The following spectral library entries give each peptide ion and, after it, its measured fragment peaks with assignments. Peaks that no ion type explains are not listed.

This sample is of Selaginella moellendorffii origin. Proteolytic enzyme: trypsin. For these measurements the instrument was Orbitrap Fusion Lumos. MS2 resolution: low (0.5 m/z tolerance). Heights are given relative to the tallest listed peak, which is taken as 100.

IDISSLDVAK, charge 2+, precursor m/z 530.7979
229.16	21	b(2)
342.30	13	b(3)
411.31	8	b(4)-H2O
416.92	21	y(8)^2+
432.31	9	y(4)
521.57	75	parent-H2O^2+
545.43	8	y(5)
629.53	7	b(6)
632.52	41	y(6)
633.48	16	y(6) iso1
719.58	87	y(7)
720.53	30	y(7) iso1
832.66	100	y(8)
833.61	44	y(8) iso1
947.78	19	y(9)
948.82	12	y(9) iso1
Match confidence: 99%

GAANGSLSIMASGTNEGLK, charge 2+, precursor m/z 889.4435
661.57	16	y(6)
718.57	51	y(7)
771.69	15	b(9)
805.59	57	y(8)
806.55	28	y(8) iso1
876.74	74	y(9)
877.82	45	y(9) iso1
880.75	36	parent-H2O^2+
1007.75	100	y(10)
1008.78	34	y(10) iso1
1120.81	29	y(11)
1207.82	69	y(12)
1208.92	24	y(12) iso1
1321.03	16	y(13)
Match confidence: 99%

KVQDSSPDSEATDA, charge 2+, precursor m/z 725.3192
377.30	11	y(4)
623.43	44	b(12)^2+
645.55	32	b(6)
646.68	15	b(6) iso1
680.99	100	b(13)^2+
708.43	60	y(7)
709.43	17	y(7) iso1
716.53	90	parent-H2O^2+
805.57	25	y(8)
857.59	12	b(8)
892.66	16	y(9)
1073.67	25	b(10)
1094.65	15	y(11)
1144.74	44	b(11)
1145.88	18	b(11) iso1
Match confidence: 99%

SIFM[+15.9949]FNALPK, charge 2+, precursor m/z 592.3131
244.22	10	y(2)
348.32	2	b(3)
357.37	5	y(3)
492.50	100	y(8)^2+
495.35	4	b(4)
542.58	5	y(5)
543.47	2	y(5) iso1
583.13	10	parent-H2O^2+
689.56	11	y(6)
690.59	4	y(6) iso1
756.43	3	b(6)
809.58	5	b(7)-H2O
827.64	6	b(7)
828.64	1	b(7) iso1
836.55	10	y(7)
837.63	4	y(7) iso1
922.61	8	b(8)-H2O
923.65	16	b(8)-NH3
924.69	4	b(8)-NH3 iso1
940.66	27	b(8)
941.65	10	b(8) iso1
983.71	27	y(8)
984.78	12	y(8) iso1
Match confidence: 99%